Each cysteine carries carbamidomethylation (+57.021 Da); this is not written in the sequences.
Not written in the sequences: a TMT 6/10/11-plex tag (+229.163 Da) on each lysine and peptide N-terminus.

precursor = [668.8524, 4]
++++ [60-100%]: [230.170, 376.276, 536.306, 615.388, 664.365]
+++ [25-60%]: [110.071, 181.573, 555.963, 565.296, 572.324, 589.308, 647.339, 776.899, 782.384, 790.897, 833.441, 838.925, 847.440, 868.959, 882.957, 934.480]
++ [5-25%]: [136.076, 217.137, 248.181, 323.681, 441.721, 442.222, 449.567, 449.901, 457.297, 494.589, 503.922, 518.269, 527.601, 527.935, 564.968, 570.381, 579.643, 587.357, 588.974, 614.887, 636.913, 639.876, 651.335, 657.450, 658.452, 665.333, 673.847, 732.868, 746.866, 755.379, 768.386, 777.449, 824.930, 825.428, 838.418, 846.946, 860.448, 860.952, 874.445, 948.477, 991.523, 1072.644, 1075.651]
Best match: STERETRQEYALAMIQCK (prob. 99%)
Mods: only the fixed ones
Precursor mass error: -0.8 ppm
Matched intensity: 60%
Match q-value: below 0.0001
From protein: V-type proton ATPase subunit H (Atp6v1h, Q8BVE3)
Species: Mus musculus
Order not shown by the fragments: S1-E9
Annotated peaks:
136.076	imm. Y
230.170	intact tag
376.276	y1
449.567	b9^3
449.901	b9^3 iso1
503.922	b10^3
527.601	b11^3
527.935	b11^3 iso1
536.306	y2
565.296	b12^3
588.974	b13^3
589.308	b13^3 iso1
647.339	y3-NH3
664.365	y3
665.333	b9-NH3^2
673.847	b9^2
746.866	b10-NH3^2
755.379	b10^2
777.449	y4
782.384	b11-NH3^2
790.897	b11^2
838.925	b12-NH3^2
847.440	b12^2
874.445	b13-NH3^2
882.957	b13^2
948.477	b14^2

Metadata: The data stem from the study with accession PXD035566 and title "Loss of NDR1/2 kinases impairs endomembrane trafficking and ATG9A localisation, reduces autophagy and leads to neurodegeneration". Taxonomy: Mus musculus. Conditions of this sample: strain: C57BL/6J background; material: hippocampus; time: postnatal day 20; extract: total proteome (phospho-enrichment flow-through), high-pH reversed-phase fraction; tmt mix: 5 control and 5 Ndr1/2 double knockout hippocampi; fraction: high-pH fraction 4. Protease: trypsin. Peptides were fragmented with HCD and the spectra were recorded on Orbitrap Eclipse.